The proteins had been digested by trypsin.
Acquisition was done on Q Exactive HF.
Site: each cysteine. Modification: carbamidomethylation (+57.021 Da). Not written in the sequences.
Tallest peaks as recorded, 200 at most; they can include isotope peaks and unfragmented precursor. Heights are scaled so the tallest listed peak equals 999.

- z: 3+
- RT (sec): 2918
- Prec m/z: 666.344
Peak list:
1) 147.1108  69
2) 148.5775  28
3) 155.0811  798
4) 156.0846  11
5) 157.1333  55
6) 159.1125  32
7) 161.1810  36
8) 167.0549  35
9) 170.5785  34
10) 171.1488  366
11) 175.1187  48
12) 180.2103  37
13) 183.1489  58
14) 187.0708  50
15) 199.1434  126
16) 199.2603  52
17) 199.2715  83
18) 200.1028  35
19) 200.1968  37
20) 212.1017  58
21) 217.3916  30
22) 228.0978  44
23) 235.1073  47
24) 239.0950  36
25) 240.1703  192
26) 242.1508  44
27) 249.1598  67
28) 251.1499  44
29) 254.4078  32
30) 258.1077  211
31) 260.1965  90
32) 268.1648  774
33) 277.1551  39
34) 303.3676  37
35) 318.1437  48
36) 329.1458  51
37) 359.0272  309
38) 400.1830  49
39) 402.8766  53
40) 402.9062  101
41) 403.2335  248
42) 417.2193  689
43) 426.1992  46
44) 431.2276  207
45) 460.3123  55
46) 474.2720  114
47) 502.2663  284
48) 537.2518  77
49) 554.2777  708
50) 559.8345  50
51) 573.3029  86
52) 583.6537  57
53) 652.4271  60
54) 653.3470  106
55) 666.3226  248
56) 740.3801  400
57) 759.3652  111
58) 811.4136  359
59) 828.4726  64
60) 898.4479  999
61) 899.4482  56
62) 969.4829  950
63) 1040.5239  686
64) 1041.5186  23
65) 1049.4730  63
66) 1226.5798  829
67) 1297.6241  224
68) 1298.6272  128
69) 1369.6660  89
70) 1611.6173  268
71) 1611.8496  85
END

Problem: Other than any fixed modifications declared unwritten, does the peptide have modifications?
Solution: Nope.

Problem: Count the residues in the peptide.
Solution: Residues: 21.

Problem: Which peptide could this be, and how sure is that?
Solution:
  VVPGLYAAGEAASASVHGANR [secure, 99%]

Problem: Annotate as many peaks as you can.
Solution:
m/z 175.1187: y1+
m/z 417.2193: y4+
m/z 554.2777: y5+
m/z 653.3470: y6+
m/z 740.3801: y7+
m/z 811.4136: y8+
m/z 898.4479: y9+
m/z 969.4829: y10+
m/z 1040.5239: y11+
m/z 1226.5798: y13+
m/z 1297.6241: y14+
m/z 199.1434: b2+
m/z 537.2518: y5-NH3+
m/z 171.1488: a2+
m/z 155.0811: PG internal
m/z 187.0708: GE internal
m/z 200.1028: AAG internal
m/z 235.1073: YA internal
m/z 249.1598: LY-CO internal
m/z 258.1077: AGE internal
m/z 268.1648: PGL internal
m/z 277.1551: LY internal
m/z 329.1458: AAGE internal
m/z 431.2276: PGLY internal
m/z 502.2663: PGLYA internal
m/z 573.3029: PGLYAA internal
m/z 156.0846: PG internal isotope
m/z 899.4482: y9+ isotope
m/z 1041.5186: y11+ isotope
m/z 1298.6272: y14+ isotope

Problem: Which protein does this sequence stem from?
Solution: Succinate dehydrogenase [ubiquinone] flavoprotein subunit, mitochondrial (G4LY63), residues 416 to 436.